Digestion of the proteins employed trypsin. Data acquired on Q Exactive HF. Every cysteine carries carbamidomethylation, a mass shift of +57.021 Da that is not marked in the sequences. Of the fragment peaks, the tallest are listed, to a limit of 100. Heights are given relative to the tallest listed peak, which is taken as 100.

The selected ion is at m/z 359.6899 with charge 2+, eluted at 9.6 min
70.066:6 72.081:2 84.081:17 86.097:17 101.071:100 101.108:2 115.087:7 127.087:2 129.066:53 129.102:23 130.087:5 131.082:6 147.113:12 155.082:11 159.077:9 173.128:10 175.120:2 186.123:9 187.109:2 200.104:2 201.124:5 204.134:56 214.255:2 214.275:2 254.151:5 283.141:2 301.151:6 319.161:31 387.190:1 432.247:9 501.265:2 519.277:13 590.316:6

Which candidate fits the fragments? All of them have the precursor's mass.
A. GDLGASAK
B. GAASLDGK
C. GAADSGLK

GAASLDGK, labeled B. Tally of matched b and y ions: 1 for A, 8 for B and 5 for C.

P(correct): 0.99
Annotated peaks: 84.081 -> imm K-NH3, 86.097 -> imm L/I, 101.071 -> a2, 101.108 -> imm K, 129.066 -> b2, 129.102 -> y1-H2O, 130.087 -> y1-NH3, 131.082 -> internal AS-CO, 147.113 -> y1, 159.077 -> internal AS, 173.128 -> internal SL-CO, 186.123 -> y2-H2O, 187.109 -> y2-NH3, 200.104 -> b3, 201.124 -> internal SL, 204.134 -> y2, 301.151 -> y3-H2O, 319.161 -> y3, 387.190 -> internal ASLD, 432.247 -> y4, 501.265 -> y5-H2O, 519.277 -> y5, 590.316 -> y6